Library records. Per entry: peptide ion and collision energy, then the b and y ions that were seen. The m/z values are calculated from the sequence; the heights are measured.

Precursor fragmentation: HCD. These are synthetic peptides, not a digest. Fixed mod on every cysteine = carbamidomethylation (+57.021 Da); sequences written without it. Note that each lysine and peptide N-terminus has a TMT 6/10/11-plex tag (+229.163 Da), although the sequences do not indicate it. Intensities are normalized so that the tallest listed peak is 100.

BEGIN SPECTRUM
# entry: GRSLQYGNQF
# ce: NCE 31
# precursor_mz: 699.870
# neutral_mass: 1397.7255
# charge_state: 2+
m/z	интенсивность	отнесение
166.086	8	y1
287.192	2	b1
294.145	11	y2
386.237	16	b5^2
408.188	3	y3
443.293	6	b2
465.209	2	y4
467.769	14	b6^2
496.280	15	b7^2
530.325	5	b3
553.301	61	b8^2
617.331	100	b9^2
628.273	6	y5
643.409	12	b4
756.331	1	y6
771.467	20	b5
934.531	9	b6
991.552	13	b7
1105.595	27	b8
1233.654	3	b9
END SPECTRUM

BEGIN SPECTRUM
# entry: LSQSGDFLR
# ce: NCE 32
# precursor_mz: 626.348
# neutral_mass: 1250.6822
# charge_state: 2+
m/z	интенсивность	отнесение
175.119	35	y1
288.203	3	y2
343.254	20	b1
430.286	8	b2
435.271	74	y3
550.298	1	y4
558.345	11	b3
607.320	4	y5
645.377	6	b4
694.352	7	y6
702.398	4	b5
817.425	100	b6
822.410	5	y7
909.442	33	y8
964.494	32	b7
1077.578	15	b8
END SPECTRUM

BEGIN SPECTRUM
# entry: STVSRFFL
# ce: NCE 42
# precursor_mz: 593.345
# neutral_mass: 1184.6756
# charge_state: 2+
m/z	интенсивность	отнесение
132.102	13	y1
279.170	33	y2
317.202	33	b1
380.729	85	b5^2
418.250	69	b2
426.239	2	y3
454.264	12	b6^2
517.318	100	b3
527.798	15	b7^2
582.340	7	y4
604.350	49	b4
669.372	13	y5
768.440	12	y6
869.488	17	y7
END SPECTRUM

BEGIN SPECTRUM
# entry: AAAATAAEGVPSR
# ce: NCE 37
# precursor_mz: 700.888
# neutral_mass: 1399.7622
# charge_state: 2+
m/z	интенсивность	отнесение
175.119	45	y1
262.151	3	y2
301.207	77	b1
359.204	50	y3
372.244	65	b2
443.282	60	b3
458.272	7	y4
514.319	49	b4
515.294	100	y5
615.366	40	b5
644.336	10	y6
686.403	51	b6
715.373	16	y7
757.441	41	b7
786.410	22	y8
886.483	42	b8
887.458	38	y9
943.505	72	b9
958.495	37	y10
1029.532	43	y11
1042.573	35	b10
1100.569	59	y12
END SPECTRUM

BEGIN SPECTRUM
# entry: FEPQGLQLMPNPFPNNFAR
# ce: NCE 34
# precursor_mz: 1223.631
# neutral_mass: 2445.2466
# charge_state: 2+
m/z	интенсивность	отнесение
175.119	12	y1
377.239	32	b1
506.281	100	b2
507.267	16	y4
603.334	9	b3
718.363	43	y6
731.393	16	b4
788.414	13	b5
901.498	20	b6
962.484	33	y8
1029.557	36	b7
1142.641	28	b8
1173.580	84	y10
1273.681	48	b9
1304.620	27	y11
1417.704	13	y12
1484.777	14	b11
1545.763	13	y13
END SPECTRUM

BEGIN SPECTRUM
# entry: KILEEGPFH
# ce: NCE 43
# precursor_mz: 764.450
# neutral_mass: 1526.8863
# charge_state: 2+
m/z	интенсивность	отнесение
156.077	100	y1
303.145	8	y2
400.198	4	y3
457.219	5	y4
471.823	22	b4^2
536.344	17	b5^2
564.855	18	b6^2
587.428	39	b1
613.381	2	b7^2
700.512	15	b2
813.596	10	b3
942.639	11	b4
1071.681	7	b5
1128.703	5	b6
END SPECTRUM

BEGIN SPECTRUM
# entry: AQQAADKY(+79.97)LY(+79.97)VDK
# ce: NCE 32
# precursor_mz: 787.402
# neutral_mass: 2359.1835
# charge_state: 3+
m/z	интенсивность	отнесение
301.207	25	b1
376.276	100	y1
429.266	13	b2
491.303	19	y2
557.324	16	b3
586.345	34	b7^2
590.371	12	y3
628.362	10	b4
699.399	14	b5
707.860	39	b8^2
764.402	22	b9^2
773.890	88	y7^2
814.426	78	b6
831.403	15	y8^2
866.922	14	y9^2
885.917	11	b10^2
902.440	10	y10^2
946.485	10	y5
992.965	51	b12^2
END SPECTRUM

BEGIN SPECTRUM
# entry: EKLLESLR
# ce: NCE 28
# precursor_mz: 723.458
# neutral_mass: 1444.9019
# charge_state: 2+
m/z	интенсивность	отнесение
175.119	100	y1
288.203	13	y2
359.213	19	b1
375.235	77	y3
471.823	20	b4^2
504.278	9	y4
536.344	36	b5^2
544.355	28	y7^2
579.860	35	b6^2
617.362	11	y5
636.402	26	b7^2
716.471	22	b2
730.446	11	y6
829.555	20	b3
942.639	20	b4
1071.681	44	b5
1087.704	23	y7
1158.714	27	b6
END SPECTRUM

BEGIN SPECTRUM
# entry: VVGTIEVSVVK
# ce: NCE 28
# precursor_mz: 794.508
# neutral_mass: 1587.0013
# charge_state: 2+
m/z	интенсивность	отнесение
329.239	99	b1
376.276	100	y1
428.307	73	b2
475.344	50	y2
485.328	19	b3
574.413	22	y3
586.376	35	b4
661.445	58	y4
699.460	44	b5
760.513	35	y5
828.503	45	b6
889.556	46	y6
927.571	29	b7
1002.640	13	y7
1014.603	24	b8
1103.687	14	y8
1113.672	10	b9
1160.709	37	y9
1212.740	25	b10
1259.777	40	y10
END SPECTRUM

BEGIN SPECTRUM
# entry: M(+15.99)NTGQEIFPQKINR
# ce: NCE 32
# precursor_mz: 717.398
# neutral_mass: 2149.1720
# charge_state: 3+
m/z	интенсивность	отнесение
175.119	28	y1
289.162	7	y2
377.206	10	b1
402.246	5	y3
491.249	5	b2
492.811	66	y6^2
566.345	35	y7^2
592.296	11	b3
622.887	43	y8^2
649.318	13	b4
687.409	33	y9^2
777.376	14	b5
779.949	31	y11^2
830.473	10	y12^2
874.974	6	b11^2
887.494	26	y13^2
906.419	65	b6
931.516	4	b12^2
984.615	100	y6
988.537	23	b13^2
1019.503	29	b7
1131.684	43	y7
1166.571	14	b8
1244.768	9	y8
1373.810	6	y9
END SPECTRUM

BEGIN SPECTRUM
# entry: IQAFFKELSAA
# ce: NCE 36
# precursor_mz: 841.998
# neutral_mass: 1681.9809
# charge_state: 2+
m/z	интенсивность	отнесение
343.254	70	b1
471.313	50	b2
542.350	34	b3
597.376	25	b6^2
661.897	88	b7^2
689.418	28	b4
718.439	37	b8^2
761.955	44	b9^2
797.474	100	b10^2
836.487	18	b5
847.509	18	y6
994.577	19	y7
1141.646	11	y8
1212.683	13	y9
1340.741	20	y10
END SPECTRUM

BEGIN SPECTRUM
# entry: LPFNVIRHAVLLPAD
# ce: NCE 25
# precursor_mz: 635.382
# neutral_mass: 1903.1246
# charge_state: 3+
m/z	интенсивность	отнесение
205.082	1	y2
302.135	59	y3
343.254	2	b1
415.219	5	y4
535.340	7	b7^2
639.388	4	b9^2
688.922	10	b10^2
745.464	32	b11^2
802.006	100	b12^2
END SPECTRUM